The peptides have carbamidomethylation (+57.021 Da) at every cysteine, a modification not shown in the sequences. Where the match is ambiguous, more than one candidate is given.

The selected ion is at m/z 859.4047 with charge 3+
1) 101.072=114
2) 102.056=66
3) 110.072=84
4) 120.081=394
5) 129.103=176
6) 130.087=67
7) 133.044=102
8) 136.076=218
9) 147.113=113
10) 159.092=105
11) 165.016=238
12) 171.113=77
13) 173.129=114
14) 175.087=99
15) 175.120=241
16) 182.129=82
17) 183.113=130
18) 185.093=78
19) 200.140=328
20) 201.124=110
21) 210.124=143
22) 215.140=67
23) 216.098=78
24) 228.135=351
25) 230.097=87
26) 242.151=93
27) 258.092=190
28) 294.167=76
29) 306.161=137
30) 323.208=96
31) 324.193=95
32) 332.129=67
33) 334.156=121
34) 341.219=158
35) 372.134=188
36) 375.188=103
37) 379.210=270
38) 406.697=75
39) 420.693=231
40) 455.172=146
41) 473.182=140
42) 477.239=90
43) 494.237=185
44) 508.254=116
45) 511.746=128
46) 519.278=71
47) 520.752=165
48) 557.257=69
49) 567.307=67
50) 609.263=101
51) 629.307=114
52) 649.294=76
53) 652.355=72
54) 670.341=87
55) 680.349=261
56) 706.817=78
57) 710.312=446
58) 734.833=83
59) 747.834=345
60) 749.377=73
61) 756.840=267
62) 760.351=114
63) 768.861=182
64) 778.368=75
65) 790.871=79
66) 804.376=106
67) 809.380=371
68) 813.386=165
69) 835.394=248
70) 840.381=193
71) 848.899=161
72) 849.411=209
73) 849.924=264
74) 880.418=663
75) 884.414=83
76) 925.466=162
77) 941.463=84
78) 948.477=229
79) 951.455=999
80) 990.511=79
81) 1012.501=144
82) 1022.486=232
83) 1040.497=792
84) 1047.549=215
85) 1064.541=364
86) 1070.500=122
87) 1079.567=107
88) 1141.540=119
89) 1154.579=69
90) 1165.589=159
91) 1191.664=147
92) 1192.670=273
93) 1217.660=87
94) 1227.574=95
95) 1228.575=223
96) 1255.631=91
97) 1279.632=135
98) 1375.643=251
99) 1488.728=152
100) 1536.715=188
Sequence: RHGESICLSPCNTLAAVTDDFGR (99%)
Molecular formula: C106H170N34O37S2
Monoisotopic mass: 2575.1908 Da
Explained intensity: 58%
Bonds covered: 16 of 22
Protein's organism: Homo sapiens
Measured neutral mass: 2575.192 Da
Order taken from the database: R1-H2, G3-I6, P10-C11, F21-G22
Assignments: 175.120 -> y1+ | 379.210 -> y3+ | 494.237 -> y4+ | 609.263 -> y5+ | 710.312 -> y6+ | 809.380 -> y7+ | 880.418 -> y8+ | 951.455 -> y9+ | 1064.541 -> y10+ | 1165.589 -> y11+ | 1279.632 -> y12+ | 1536.715 -> y14+ | 768.861 -> y14++ | 294.167 -> b2+ | 680.349 -> b6+ | 840.381 -> b7+ | 420.693 -> b7++ | 477.239 -> b8++ | 1040.497 -> b9+ | 520.752 -> b9++ | 649.294 -> b11++ | 756.840 -> b13++ | 813.386 -> b14++ | 848.899 -> b15++ | 884.414 -> b16++ | 760.351 -> y14-NH3++ | 1022.486 -> b9-H2O+ | 511.746 -> b9-H2O++ | 747.834 -> b13-H2O++ | 804.376 -> b14-H2O++ | 652.355 -> a6+ | 1012.501 -> a9+ | 171.113 -> AV internal | 173.129 -> SI-CO internal | 183.113 -> SI-H2O internal | 185.093 -> SP internal | 201.124 -> SI internal | 215.140 -> TL internal | 216.098 -> NT internal | 230.097 -> PC-CO internal | 242.151 -> AAV internal | 258.092 -> PC internal | 372.134 -> PCN internal | 473.182 -> PCNT internal | 102.056 -> Imm-E | 110.072 -> Imm-H | 120.081 -> Imm-F | 133.044 -> Imm-C(cam)

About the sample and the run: organism=Homo sapiens. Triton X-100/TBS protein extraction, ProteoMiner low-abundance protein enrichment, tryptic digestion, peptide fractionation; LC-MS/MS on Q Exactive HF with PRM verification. Conditions of this sample: material: bladder tissue; method: LC-MS/MS, Q Exactive HF. Digest: trypsin. Acquired with HCD fragmentation.